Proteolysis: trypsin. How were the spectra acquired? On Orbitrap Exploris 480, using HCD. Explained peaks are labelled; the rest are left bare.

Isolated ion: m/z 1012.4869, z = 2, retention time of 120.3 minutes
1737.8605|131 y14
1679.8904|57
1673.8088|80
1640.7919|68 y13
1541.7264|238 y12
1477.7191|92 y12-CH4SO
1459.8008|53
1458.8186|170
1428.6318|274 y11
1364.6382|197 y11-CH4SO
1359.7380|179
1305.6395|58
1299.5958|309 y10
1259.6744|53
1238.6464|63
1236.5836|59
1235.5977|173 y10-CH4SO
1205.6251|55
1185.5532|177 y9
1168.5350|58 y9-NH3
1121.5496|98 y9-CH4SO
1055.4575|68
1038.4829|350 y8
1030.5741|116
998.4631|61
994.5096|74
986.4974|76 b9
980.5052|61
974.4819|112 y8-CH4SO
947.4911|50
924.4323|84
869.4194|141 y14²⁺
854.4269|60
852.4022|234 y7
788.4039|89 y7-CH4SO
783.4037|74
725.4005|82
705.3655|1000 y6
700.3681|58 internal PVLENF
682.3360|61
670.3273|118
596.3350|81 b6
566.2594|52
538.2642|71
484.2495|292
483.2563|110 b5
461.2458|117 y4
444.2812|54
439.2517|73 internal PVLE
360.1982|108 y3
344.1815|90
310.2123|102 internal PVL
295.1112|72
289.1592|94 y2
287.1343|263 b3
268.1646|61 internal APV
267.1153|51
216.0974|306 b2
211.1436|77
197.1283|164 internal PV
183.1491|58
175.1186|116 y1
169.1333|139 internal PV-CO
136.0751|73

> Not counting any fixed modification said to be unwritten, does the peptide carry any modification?
Yes. Reportable: oxidation on M11.

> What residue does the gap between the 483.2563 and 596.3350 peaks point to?
Observed 113.0787, residue mass 113.0841, matched to leucine or isoleucine (L/I).

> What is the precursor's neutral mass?
2022.959 Da, where the mass equals 2 times (m/z − 1.00728).

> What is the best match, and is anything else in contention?
TNAPVLENFWM(ox)PFTANR
Reliability: near certain

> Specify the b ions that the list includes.
b2, b3, b5, b6 and b9.

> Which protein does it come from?
Omega-amino acid:pyruvate transaminase (opaA, Q1M444, Rhizobium johnstonii), residues 7 to 23; the same sequence is also encoded elsewhere (other genes: 13).

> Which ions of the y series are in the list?
y1, y2, y3, y4, y6, y7, y8, y9, y10, y11, y12, y13 and y14.